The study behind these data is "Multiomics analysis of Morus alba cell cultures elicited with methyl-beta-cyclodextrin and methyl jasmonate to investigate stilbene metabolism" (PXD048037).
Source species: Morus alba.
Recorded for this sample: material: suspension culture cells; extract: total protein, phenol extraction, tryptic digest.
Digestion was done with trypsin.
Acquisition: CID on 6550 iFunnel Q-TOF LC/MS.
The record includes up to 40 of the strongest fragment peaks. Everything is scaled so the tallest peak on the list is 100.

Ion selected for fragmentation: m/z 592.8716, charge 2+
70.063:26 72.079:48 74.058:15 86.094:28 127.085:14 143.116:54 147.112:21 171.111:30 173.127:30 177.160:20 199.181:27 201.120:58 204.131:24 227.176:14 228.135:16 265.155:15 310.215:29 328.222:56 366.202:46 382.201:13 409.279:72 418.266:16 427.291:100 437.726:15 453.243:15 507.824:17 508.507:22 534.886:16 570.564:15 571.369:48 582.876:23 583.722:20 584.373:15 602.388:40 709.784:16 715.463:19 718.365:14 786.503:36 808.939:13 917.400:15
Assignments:
- y1, 147.112
- y2, 204.131
- y4, 418.266
- y6, 602.388
- y7, 715.463
- y8, 786.503
- y10^2, 507.824
- b2, 171.111
- b3, 228.135
- y6-18, 584.373
- b4-17, 382.201
- b5-17, 453.243
- a2, 143.116
- int(LTL), 328.222
- imm L/I, 86.094
Best candidate: GIGK(+43.01)AIALTLGK
Confidence: high, 90%
Modifications: carbamylation on K4; Theoretical neutral mass: 1183.7289 Da; Error: -0.2 ppm; Explained intensity: 35%; Cleavages seen: 8 of 11; Protein match: 3-oxoacyl-[acyl-carrier-protein] reductase (L484_006908, W9RYU2); Location: 88-99; Observed mass: 1183.729 Da; Order taken from the database: G1-I2, A7-L8, T9-L10